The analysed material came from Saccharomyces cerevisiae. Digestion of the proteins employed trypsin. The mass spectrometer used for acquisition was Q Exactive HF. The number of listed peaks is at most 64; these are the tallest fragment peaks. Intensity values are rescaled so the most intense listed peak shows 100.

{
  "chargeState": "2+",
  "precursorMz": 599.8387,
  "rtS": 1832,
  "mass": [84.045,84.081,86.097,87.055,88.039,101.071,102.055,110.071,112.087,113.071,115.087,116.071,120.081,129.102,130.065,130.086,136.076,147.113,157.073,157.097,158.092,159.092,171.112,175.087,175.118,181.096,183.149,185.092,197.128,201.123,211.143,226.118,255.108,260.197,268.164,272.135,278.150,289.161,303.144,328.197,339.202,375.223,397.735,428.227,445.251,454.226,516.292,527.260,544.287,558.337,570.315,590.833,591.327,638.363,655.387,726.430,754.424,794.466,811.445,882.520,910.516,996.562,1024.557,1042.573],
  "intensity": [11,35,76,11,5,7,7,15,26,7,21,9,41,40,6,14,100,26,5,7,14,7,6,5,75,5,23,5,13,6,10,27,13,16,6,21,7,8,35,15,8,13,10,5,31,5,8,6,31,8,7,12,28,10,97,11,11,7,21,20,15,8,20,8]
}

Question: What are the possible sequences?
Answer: (-17.03)-QLYRPIGVNR [firm]

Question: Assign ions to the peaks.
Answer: 84.045 [a1] | 86.097 [immonium L/I] | 87.055 [immonium N] | 101.071 [immonium Q] | 112.087 [immonium R-NH3] | 129.102 [internal-GV-CO] | 136.076 [immonium Y] | 157.097 [internal-GV] | 158.092 [y1-NH3] | 171.112 [internal-IG] | 175.118 [y1] | 183.149 [internal-PI-CO] | 197.128 [a2] | 211.143 [internal-PI] | 268.164 [internal-PIG] | 272.135 [y2-NH3] | 289.161 [y2] | 328.197 [y6²⁺] | 397.735 [y7-NH3²⁺] | 428.227 [y4-NH3] | 445.251 [y4] | 516.292 [a4] | 527.260 [b4-NH3] | 544.287 [b4] | 558.337 [y5] | 590.833 [precursor-H2O²⁺] | 591.327 [precursor-NH3²⁺] | 638.363 [y6-NH3] | 655.387 [y6] | 726.430 [a6] | 754.424 [b6] | 794.466 [y7-NH3] | 811.445 [b7] | 882.520 [a8] | 910.516 [b8] | 996.562 [a9] | 1024.557 [b9]

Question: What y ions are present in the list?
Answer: y1, y2, y4, y5 and y6.

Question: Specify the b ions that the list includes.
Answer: b4, b6, b7, b8 and b9.

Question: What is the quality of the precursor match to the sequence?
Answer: Against the calculated m/z of 599.8382, the error is +0.8 ppm.